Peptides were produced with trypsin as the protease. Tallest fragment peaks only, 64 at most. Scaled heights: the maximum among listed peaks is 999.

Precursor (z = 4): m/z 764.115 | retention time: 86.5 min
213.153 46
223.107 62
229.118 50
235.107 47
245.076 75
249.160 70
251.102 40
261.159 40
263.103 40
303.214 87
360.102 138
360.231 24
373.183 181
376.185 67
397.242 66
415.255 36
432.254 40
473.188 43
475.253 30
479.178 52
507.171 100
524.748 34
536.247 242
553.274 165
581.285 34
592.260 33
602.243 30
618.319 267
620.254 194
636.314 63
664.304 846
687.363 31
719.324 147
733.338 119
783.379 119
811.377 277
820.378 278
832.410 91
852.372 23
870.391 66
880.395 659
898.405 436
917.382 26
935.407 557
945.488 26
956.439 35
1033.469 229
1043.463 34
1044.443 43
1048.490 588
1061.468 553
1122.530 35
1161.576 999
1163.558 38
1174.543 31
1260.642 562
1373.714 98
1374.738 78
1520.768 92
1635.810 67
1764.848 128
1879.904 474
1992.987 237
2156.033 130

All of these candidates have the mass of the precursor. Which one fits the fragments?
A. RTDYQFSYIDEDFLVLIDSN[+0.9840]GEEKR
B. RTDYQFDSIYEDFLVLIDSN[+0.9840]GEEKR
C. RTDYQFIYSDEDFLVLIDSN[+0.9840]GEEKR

A = RTDYQFSYIDEDFLVLIDSN[+0.9840]GEEKR.

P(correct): 0.99
Annotation:
* 223.107 = internal SY-CO
* 229.118 = internal ID
* 235.107 = internal FS
* 245.076 = internal DE
* 251.102 = internal SY
* 261.159 = internal FL
* 263.103 = internal DF
* 303.214 = y2
* 360.102 = internal DED
* 373.183 = b3
* 376.185 = internal DFL
* 432.254 = y3
* 473.188 = internal IDED
* 475.253 = internal DFLV
* 507.171 = internal DEDF
* 524.748 = y9 2+
* 536.247 = b4
* 581.285 = y10 2+
* 618.319 = y5
* 636.314 = a5
* 664.304 = b5
* 687.363 = y12 2+
* 733.338 = y6
* 783.379 = a6
* 811.377 = b6
* 820.378 = y7
* 880.395 = b7-H2O
* 898.405 = b7
* 917.382 = y8-H2O
* 935.407 = y8
* 1033.469 = a8
* 1043.463 = b8-H2O
* 1044.443 = b8-NH3
* 1048.490 = y9
* 1061.468 = b8
* 1161.576 = y10
* 1174.543 = b9
* 1260.642 = y11
* 1373.714 = y12
* 1520.768 = y13
* 1635.810 = y14
* 1764.848 = y15
* 1879.904 = y16
* 1992.987 = y17
* 2156.033 = y18